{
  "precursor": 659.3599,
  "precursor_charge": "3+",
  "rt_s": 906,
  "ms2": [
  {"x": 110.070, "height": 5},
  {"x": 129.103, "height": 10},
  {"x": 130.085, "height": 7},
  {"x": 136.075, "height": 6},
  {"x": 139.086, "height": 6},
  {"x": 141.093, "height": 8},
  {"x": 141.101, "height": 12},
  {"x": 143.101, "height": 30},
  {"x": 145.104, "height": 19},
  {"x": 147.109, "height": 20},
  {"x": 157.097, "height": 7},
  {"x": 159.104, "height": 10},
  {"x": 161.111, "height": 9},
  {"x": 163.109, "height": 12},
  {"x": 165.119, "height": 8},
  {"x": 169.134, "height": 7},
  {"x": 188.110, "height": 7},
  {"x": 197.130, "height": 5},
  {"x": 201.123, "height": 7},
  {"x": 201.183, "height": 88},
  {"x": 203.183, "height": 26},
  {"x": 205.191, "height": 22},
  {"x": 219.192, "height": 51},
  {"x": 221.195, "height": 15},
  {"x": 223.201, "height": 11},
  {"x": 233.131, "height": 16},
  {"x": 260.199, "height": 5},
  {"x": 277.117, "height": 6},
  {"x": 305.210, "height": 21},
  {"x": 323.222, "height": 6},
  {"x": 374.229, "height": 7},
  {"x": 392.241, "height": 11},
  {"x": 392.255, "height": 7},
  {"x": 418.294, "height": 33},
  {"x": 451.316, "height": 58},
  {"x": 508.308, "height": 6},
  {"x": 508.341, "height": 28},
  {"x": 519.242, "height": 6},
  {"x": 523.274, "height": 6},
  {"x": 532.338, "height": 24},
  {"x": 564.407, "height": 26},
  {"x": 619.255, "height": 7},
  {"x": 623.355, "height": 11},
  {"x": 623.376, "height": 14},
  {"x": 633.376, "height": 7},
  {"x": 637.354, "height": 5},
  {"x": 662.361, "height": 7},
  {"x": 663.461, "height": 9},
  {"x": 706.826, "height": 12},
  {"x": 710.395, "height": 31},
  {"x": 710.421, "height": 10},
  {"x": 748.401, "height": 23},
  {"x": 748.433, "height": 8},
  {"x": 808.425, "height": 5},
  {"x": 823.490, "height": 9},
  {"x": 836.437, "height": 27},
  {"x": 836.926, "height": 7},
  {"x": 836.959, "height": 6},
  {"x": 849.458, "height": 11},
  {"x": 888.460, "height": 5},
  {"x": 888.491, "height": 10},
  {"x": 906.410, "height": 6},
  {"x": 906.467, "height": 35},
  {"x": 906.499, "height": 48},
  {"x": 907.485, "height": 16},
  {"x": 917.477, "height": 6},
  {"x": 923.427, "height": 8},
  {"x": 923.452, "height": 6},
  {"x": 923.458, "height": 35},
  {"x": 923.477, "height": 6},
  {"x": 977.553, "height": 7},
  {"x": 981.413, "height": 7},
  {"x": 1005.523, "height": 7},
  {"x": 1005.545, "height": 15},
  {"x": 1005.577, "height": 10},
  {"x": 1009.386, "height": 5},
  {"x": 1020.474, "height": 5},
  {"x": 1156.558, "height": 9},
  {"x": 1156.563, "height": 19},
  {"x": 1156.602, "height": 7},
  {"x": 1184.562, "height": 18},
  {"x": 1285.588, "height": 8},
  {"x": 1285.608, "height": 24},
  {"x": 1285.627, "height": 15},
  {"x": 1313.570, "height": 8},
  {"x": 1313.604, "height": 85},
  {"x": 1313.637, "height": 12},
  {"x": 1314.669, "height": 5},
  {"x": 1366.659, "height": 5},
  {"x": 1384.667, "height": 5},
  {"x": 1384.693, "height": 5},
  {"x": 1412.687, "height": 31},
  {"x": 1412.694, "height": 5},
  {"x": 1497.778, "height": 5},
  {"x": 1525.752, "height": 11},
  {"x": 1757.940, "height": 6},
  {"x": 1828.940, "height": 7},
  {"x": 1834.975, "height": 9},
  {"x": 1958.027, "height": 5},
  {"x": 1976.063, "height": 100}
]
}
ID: [iTRAQ8plex]-SMREDGGFEVIK[iTRAQ8plex]
Reliability: 0.95
Precursor mass error: -4.0 ppm
Intensity explained: 31%
Cleavages seen: 7 of 11
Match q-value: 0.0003
Assignments: 451.316 [y1], 564.407 [y2], 663.461 [y3], 392.241 [b1], 808.425 [b4], 923.458 [b5], 1184.562 [b8], 1313.604 [b9], 1412.687 [b10], 1525.752 [b11], 662.361 [b3-17], 1020.474 [b7-17], 1156.563 [a8], 1285.608 [a9], 1976.063 [p], 305.210 [cleaved tag]

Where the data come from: Source organism: Arachis hypogaea. Sample conditions: run type: fraction series; material: shell; extract: high-pH reversed-phase peptide fraction; itraq channels: mixed treatment conditions. Digestion protease: trypsin. The mass spectrometer used for acquisition was TripleTOF 5600.